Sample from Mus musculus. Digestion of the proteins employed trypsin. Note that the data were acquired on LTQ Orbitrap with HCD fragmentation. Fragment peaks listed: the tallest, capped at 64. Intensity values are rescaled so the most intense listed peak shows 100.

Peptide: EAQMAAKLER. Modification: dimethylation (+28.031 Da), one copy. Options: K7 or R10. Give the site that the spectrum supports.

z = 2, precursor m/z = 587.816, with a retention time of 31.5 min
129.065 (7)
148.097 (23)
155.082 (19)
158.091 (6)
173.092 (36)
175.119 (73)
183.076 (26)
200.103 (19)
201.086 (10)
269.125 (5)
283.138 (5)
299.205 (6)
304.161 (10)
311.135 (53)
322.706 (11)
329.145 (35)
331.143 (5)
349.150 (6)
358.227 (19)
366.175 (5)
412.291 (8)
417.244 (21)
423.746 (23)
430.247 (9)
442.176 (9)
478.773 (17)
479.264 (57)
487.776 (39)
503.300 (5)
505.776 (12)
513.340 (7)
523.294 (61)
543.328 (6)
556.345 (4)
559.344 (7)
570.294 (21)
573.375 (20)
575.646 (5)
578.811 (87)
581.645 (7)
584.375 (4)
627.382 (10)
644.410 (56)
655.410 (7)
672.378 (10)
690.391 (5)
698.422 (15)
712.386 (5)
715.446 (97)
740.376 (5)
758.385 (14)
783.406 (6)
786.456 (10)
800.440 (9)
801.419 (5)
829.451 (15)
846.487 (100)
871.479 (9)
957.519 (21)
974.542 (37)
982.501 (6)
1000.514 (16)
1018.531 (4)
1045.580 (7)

So it is K7: EAQMAAK[Dimethyl]LER. With the modification on K7 there is a fit to y1 at 175.119, y3 at 417.244 and b9 at 1000.514; with it on R10 there is not.

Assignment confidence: 90%
Peak labels: y7 846.487, y6 715.446, parent-H2O 2+ 578.811, y1 175.119, y9 2+ 523.294, y8-NH3 2+ 479.264, y5 644.410, b3-H2O 311.135, y8 2+ 487.776, y8 974.542, a2 173.092, b3 329.145, b2-H2O 183.076, y7 2+ 423.746, y8-NH3 957.519, y3 417.244, y4 573.375, y6 2+ 358.227, internal-AQ 200.103, y8-H2O 2+ 478.773, b9 1000.514, y6-NH3 698.422, y7-NH3 829.451, b7 758.385, y5 2+ 322.706, b2 201.086, y5-NH3 627.382, y2 304.161, internal-MAAK[Dimethyl] 430.247, b8 871.479, b4-H2O 442.176, internal-AAK[Dimethyl]L 412.291, y9 1045.580, internal-AAK[Dimethyl] 299.205, b9-H2O 982.501, y1-NH3 158.091, internal-AQM 331.143, b7-H2O 740.376, y4-NH3 556.345